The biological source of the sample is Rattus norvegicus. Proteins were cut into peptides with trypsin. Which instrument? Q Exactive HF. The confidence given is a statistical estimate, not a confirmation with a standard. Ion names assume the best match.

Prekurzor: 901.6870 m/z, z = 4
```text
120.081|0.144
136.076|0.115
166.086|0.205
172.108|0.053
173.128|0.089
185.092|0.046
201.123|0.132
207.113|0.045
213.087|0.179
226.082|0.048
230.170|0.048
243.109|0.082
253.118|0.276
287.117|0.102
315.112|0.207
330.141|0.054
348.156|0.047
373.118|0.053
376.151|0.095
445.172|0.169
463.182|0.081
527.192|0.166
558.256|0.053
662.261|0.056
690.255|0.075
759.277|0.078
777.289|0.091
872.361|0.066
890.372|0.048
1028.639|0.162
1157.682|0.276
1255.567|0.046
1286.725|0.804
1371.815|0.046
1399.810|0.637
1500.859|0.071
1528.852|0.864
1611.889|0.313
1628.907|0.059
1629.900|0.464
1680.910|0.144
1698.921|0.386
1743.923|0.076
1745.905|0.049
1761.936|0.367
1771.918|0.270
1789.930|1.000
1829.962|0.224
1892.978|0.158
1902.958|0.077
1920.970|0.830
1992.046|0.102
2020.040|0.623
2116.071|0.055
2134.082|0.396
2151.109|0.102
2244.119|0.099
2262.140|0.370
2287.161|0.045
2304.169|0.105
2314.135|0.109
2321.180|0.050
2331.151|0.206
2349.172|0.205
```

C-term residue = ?
Phenylalanine, symbol F.

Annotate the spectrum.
{"y1": 166.086, "y2": 253.118, "y11": 1255.567, "b4": 1028.639, "b5": 1157.682, "b6": 1286.725, "b7": 1399.810, "b8": 1528.852, "b9": 1629.900, "b10": 1789.930, "b11": 1920.970, "b12": 2020.040, "b13": 2134.082, "b14": 2262.140, "b15": 2349.172, "b9-H2O": 1611.889, "b10-H2O": 1771.918, "b11-H2O": 1902.958, "b13-H2O": 2116.071, "b14-H2O": 2244.119, "b15-H2O": 2331.151, "a7": 1371.815, "a8": 1500.859, "a10": 1761.936, "a11": 1892.978, "a12": 1992.046, "a15": 2321.180, "int SI-CO": 173.128, "int SP": 185.092, "int SI": 201.123, "int PD": 213.087, "int NQ": 243.109, "int PGC(cam)": 315.112, "int NQS": 330.141, "int C(cam)PD": 373.118, "int PDY": 376.151, "int PDYS": 463.182, "int PGC(cam)PD": 527.192, "int PGC(cam)PDY": 690.255, "F immonium": 120.081, "Y immonium": 136.076}

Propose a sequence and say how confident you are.
(tmtpro)-GFSK(tmtpro)EELETC(cam)MVNQSPGC(cam)PDYSILSF, probability 0.99